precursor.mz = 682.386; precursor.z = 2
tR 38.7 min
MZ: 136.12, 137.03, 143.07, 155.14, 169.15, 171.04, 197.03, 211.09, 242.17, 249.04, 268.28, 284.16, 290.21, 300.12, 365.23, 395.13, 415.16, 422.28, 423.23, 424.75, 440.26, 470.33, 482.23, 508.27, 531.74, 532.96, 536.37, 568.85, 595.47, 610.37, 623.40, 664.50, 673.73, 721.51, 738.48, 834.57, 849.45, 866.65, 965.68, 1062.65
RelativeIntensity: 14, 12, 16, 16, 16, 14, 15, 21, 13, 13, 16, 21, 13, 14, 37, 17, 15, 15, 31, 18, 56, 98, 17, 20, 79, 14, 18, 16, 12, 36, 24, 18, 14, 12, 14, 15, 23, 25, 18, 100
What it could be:
1. STIPVQQGLPTSK(+8) 0.99
Mods: a heavy SILAC label on K13 | Molecular formula: C53[13C]6H102N14[15N]2O20 | Share of listed intensity explained: 61% | Bond coverage: 8 of 12 | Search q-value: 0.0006 | From protein: Zinc finger FYVE domain-containing protein 16 (ZFYVE16, Q7Z3T8) | Taxon: Homo sapiens | Residues whose order the peaks leave open: S1-I3, G8-L9, P10-T11
Peak assignments:
  155.14 y1
  242.17 y2
  440.26 y4
  610.37 y6
  738.48 y7
  866.65 y8
  965.68 y9
  1062.65 y10
  531.74 y10++
  422.28 y4-H2O
  423.23 y4-NH3
  536.37 y5-NH3
  849.45 y8-NH3
  171.04 b2-H2O
  284.16 b3-H2O
  470.33 a5
  673.73 prec-H2O++

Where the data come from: Organism: Homo sapiens. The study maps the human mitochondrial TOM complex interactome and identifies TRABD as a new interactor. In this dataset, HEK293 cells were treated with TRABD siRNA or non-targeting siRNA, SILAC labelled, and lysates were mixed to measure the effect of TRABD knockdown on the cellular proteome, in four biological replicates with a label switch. Enzyme used for proteolysis: trypsin. Instrument = Orbitrap Ascend; fragmentation = HCD. Low-resolution MS/MS; allow 0.5 m/z on fragment masses.